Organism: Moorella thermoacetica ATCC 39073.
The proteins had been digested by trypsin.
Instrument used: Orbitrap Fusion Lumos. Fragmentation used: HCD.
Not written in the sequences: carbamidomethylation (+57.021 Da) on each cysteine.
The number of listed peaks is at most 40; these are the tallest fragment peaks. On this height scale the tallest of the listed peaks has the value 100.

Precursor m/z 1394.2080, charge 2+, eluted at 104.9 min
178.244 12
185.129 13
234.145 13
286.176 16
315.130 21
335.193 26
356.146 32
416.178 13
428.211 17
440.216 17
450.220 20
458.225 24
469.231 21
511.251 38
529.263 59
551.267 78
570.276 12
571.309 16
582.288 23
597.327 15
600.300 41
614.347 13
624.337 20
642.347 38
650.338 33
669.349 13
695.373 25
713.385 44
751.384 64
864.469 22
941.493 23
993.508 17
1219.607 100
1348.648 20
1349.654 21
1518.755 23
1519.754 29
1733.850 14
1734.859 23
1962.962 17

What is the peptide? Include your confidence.
IAAGDTLAIDLSQGLEPEEITVTDTSK
Estimated confidence: very high, 99%

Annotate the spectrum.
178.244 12 ?
185.129 13 b2
234.145 13 y2
286.176 16 internal TLA
315.130 21 internal AAGD
335.193 26 y3
356.146 32 internal EPE
416.178 13 ?
428.211 17 b5
440.216 17 ?
450.220 20 y4
458.225 24 ?
469.231 21 internal LEPE
511.251 38 b6-H2O
529.263 59 b6
551.267 78 y5
570.276 12 internal PEEIT
571.309 16 ?
582.288 23 ?
597.327 15 ?
600.300 41 ?
614.347 13 a7
624.337 20 b7-H2O
642.347 38 b7
650.338 33 y6
669.349 13 internal PEEITV
695.373 25 b8-H2O
713.385 44 b8
751.384 64 y7
864.469 22 y8
941.493 23 b10
993.508 17 y9
1219.607 100 y11
1348.648 20 y12
1349.654 21 y12 isotope
1518.755 23 y14
1519.754 29 y14 isotope
1733.850 14 y16
1734.859 23 y16 isotope
1962.962 17 ?

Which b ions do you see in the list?
b2, b5, b6, b7, b8 and b10.

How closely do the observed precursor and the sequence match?
Error in ppm: -2.1 (calculated m/z 1394.2109).

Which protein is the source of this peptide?
Aconitase (Moth_1882, Q2RHA7), residues 582 to 608; the same sequence is also encoded elsewhere (other genes: 1).